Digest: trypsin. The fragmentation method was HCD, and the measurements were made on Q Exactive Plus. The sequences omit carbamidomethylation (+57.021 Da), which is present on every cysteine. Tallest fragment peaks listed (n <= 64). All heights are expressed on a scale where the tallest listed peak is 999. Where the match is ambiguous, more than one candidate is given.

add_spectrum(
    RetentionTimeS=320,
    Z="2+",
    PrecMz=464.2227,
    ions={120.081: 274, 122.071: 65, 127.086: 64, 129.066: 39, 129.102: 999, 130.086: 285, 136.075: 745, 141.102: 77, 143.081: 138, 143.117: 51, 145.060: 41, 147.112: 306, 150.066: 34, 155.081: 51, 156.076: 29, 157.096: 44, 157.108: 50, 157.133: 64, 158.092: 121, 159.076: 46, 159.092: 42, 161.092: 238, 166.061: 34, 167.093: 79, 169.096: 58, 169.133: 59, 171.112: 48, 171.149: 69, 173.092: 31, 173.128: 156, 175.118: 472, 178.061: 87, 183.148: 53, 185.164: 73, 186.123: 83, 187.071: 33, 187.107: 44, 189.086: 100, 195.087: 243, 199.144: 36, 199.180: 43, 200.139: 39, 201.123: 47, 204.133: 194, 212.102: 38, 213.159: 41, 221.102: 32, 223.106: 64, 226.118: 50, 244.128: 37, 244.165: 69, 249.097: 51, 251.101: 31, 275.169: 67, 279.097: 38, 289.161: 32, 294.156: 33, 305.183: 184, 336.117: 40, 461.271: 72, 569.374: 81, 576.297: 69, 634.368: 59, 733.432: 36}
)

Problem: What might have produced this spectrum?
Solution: TSYDGVTGK (almost certain, 99%)

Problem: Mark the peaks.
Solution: 129.10 is y1-H2O; 136.08 is immonium Y; 147.11 is y1; 130.09 is y1-NH3; 161.09 is a2; 204.13 is y2; 305.18 is y3; 189.09 is b2; 186.12 is y2-H2O; 461.27 is y5; 576.30 is y6; 187.11 is y2-NH3; 336.12 is int. YDG

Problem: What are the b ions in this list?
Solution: b2.

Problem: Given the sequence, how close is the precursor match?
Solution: Compared with the calculated m/z (464.2245), the error amounts to -4.0 ppm.

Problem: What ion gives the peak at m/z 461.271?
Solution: The m/z 461.271 peak is y5, meaning the last 5 residues (GVTGK), charge 1+.

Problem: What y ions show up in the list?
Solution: y1, y2, y3, y5 and y6.